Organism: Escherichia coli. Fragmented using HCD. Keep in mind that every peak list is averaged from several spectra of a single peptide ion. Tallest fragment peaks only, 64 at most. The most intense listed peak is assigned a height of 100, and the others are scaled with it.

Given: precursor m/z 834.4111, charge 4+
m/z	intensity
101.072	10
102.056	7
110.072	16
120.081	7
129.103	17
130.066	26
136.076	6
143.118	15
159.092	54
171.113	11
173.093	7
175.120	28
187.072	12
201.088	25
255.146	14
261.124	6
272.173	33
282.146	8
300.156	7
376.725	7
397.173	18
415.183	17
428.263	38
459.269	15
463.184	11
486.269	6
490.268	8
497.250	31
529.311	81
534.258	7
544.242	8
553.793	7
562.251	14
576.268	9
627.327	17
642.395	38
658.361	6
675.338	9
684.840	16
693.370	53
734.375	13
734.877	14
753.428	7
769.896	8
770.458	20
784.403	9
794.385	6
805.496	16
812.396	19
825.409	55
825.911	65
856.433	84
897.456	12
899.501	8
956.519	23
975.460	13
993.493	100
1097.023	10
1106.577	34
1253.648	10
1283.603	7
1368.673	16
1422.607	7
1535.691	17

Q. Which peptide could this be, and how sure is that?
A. GLEDENSAKDYAEIKPYTPAWGEQITGVPR - almost certain

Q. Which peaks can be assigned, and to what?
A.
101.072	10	Imm-Q
102.056	7	Imm-E
110.072	16	unassigned
120.081	7	unassigned
129.103	17	unassigned
130.066	26	unassigned
136.076	6	Imm-Y
143.118	15	a(2)
159.092	54	Imm-W
171.113	11	b(2)
173.093	7	unassigned
175.120	28	y(1)
187.072	12	unassigned
201.088	25	unassigned
255.146	14	y(2)-NH3
261.124	6	unassigned
272.173	33	y(2)
282.146	8	b(3)-H2O
300.156	7	b(3)
376.725	7	y(7)-H2O^2
397.173	18	b(4)-H2O
415.183	17	b(4)
428.263	38	y(4)
459.269	15	unassigned
463.184	11	unassigned
486.269	6	unassigned
490.268	8	int KPYT
497.250	31	unassigned
529.311	81	y(5)
534.258	7	unassigned
544.242	8	unassigned
553.793	7	unassigned
562.251	14	unassigned
576.268	9	unassigned
627.327	17	unassigned
642.395	38	y(6)
658.361	6	unassigned
675.338	9	unassigned
684.840	16	unassigned
693.370	53	unassigned
734.375	13	unassigned
734.877	14	unassigned
753.428	7	y(7)-NH3
769.896	8	unassigned
770.458	20	y(7)
784.403	9	unassigned
794.385	6	unassigned
805.496	16	unassigned
812.396	19	unassigned
825.409	55	unassigned
825.911	65	unassigned
856.433	84	unassigned
897.456	12	unassigned
899.501	8	y(8)
956.519	23	y(9)
975.460	13	unassigned
993.493	100	unassigned
1097.023	10	b(20)^2
1106.577	34	unassigned
1253.648	10	unassigned
1283.603	7	unassigned
1368.673	16	unassigned
1422.607	7	b(13)
1535.691	17	b(14)

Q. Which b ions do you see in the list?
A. b2, b3, b4, b13, b14 and b20.